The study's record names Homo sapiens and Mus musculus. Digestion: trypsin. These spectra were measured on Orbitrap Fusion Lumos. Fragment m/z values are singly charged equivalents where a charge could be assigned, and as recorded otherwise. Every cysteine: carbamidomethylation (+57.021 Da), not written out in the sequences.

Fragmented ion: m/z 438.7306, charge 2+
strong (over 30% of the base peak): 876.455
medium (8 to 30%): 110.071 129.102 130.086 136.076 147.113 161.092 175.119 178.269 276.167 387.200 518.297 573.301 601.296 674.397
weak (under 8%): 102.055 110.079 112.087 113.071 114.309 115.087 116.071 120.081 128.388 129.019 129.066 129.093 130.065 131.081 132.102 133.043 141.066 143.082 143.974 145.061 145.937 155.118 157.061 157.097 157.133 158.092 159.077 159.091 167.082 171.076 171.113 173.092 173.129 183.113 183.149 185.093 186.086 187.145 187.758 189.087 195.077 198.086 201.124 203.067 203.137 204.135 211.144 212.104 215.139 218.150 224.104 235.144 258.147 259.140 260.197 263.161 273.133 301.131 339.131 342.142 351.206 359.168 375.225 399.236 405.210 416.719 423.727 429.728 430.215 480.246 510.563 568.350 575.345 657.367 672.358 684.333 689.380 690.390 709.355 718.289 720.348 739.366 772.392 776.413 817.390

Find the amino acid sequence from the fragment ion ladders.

Precursor: m/z 438.7306; charge: 2+; neutral mass: 875.447 Da.

y ions, from the C-terminus, starting at water plus a proton (19.018):
y1 175.119: +156.101 = R
y2 276.167: +101.048 = T
y3 405.210: +129.043 = E
y4 518.297: +113.087 = L/I
y5 674.397: +156.100 = R
MH+ minus the last y ion: 202.06 = a gap consistent with D + S

b series (read from the N-terminus; start 1.007, a proton):
b2 203.067: +202.060 = a gap consistent with A + M, or D + S
b3 359.168: +156.101 = R
b5 601.296: +242.128 = a gap consistent with E + L/I, or K + N
Going from the last b ion to the whole peptide (MH+ minus water): 257.15 = a gap consistent with E + K, or R + T

Partial sequence: (202.060 Da)RLETR. L = Leu or Ile.

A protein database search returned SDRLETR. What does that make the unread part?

The gap of 202.060 is SD, calculated 202.059.
The peptide's calculated mass is 875.446 Da.

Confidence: 0.98
Matched peaks: 102.055 immonium E, 112.087 immonium R-NH3, 158.092 y(1)-NH3, 175.119 y(1), 203.067 b(2), 259.140 y(2)-NH3, 276.167 y(2), 342.142 b(3)-NH3, 359.168 b(3), 387.200 y(3)-H2O, 399.236 internal RLE, 405.210 y(3), 429.728 precursor-H2O 2+, 430.215 precursor-NH3 2+, 518.297 y(4), 573.301 a(5), 601.296 b(5), 657.367 y(5)-NH3, 674.397 y(5), 684.333 b(6)-H2O, 772.392 y(6)-NH3, 876.455 precursor